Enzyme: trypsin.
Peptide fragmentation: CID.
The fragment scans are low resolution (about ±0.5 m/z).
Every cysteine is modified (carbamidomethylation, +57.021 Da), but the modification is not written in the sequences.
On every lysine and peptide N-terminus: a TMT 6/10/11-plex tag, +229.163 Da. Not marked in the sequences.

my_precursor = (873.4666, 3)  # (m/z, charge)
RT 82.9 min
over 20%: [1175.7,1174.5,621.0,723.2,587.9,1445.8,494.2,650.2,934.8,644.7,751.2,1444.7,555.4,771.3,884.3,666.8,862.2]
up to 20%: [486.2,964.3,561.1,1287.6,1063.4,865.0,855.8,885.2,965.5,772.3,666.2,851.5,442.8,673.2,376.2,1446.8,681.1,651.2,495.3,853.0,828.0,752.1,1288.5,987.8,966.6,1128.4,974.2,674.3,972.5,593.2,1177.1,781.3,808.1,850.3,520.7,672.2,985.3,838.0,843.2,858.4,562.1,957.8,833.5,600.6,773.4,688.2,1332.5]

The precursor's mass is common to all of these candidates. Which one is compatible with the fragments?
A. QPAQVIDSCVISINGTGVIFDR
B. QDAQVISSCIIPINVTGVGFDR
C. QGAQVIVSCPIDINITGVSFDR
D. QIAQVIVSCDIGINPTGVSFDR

B = QDAQVISSCIIPINVTGVGFDR. A count of matched b and y ions gives 0 for A, 17 for B, 4 for C and 1 for D.

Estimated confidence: 99%
Fragment assignments:
y4	494.2
y5	593.2
y6	650.2
y7	751.2
y7++	376.2
y8	850.3
y9	964.3
y11	1174.5
y11++	587.9
y12	1287.6
y12++	644.7
y14++	781.3
y18++	974.2
b4	672.2
b5	771.3
b6++	442.8
b7++	486.2
b11	1444.7
b11++	723.2
b13++	828.0
b15++	934.8
b18++	1063.4
y4 isotope	495.3
y6 isotope	651.2
y7 isotope	752.1
b5 isotope	772.3
y12 isotope	1288.5